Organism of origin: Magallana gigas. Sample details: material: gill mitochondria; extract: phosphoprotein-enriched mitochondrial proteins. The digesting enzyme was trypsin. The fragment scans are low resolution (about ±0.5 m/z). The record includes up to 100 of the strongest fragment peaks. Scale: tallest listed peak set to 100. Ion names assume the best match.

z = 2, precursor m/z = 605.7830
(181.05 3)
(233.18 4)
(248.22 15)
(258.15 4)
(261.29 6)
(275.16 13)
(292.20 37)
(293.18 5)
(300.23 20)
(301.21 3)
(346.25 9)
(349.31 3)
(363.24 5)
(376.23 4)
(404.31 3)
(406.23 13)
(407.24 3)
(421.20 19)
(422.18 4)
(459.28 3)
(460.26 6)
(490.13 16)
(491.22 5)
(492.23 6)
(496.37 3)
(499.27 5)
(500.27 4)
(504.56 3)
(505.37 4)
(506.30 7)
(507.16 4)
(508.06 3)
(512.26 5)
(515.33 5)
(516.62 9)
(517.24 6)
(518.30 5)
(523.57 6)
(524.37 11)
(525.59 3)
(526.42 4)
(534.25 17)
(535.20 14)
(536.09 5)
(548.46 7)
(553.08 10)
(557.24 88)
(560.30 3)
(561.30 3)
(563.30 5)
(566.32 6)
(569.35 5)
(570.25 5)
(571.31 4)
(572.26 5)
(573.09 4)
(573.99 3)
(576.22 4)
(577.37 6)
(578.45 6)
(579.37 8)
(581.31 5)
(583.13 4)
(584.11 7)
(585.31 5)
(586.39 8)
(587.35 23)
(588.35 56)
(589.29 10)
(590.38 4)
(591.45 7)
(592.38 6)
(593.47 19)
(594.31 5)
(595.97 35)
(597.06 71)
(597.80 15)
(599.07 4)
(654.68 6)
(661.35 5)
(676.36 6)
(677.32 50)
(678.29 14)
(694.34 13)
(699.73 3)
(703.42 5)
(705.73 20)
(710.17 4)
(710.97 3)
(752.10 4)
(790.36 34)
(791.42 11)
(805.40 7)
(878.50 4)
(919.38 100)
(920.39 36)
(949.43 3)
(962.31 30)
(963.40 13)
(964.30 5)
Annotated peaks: 275.16: b2-NH3, 292.20: b2, 349.31: y3, 406.23: y4, 407.24: y4 isotope, 421.20: b3, 422.18: b3 isotope, 506.30: a4, 524.37: y10++, 534.25: b4, 535.20: y5, 536.09: y5 isotope, 587.35: b5-H2O, 597.06: precursor-H2O++, 676.36: b6, 677.32: y7, 678.29: y7 isotope, 790.36: y8, 791.42: y8 isotope, 805.40: b7, 919.38: y9, 920.39: y9 isotope, 949.43: b9
Proposed peptides:
- YQEIAAEGSDK - very high, 99%
Mods: none
Chemical formula: C51H79N13O21
Calculated monoisotopic mass: 1209.5513 Da
Intensity explained: 43%
Backbone bonds with an ion: 8 of 10
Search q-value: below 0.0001
Measured neutral mass: 1209.551 Da
Residues whose order the peaks leave open: D10-K11